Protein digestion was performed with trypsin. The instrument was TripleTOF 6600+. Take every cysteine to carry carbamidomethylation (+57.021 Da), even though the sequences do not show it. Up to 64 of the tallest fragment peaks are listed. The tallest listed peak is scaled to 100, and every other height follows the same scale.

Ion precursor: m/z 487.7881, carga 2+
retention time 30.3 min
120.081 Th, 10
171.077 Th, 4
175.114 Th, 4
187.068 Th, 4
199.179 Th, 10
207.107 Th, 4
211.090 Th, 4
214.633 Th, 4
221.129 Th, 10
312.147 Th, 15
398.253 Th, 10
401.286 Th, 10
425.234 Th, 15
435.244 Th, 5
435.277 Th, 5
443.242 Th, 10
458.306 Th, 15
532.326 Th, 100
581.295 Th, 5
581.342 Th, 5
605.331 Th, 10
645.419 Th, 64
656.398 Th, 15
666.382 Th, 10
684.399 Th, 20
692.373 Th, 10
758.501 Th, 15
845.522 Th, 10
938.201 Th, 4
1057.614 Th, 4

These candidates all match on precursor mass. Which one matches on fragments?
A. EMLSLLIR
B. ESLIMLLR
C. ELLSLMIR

Answer B: ESLIMLLR.

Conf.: almost certain, 99%
Fragment matches: {"401.286": "y_3", "532.326": "y_4", "645.419": "y_5", "758.501": "y_6", "845.522": "y_7", "443.242": "b_4", "425.234": "b_4-H2O"}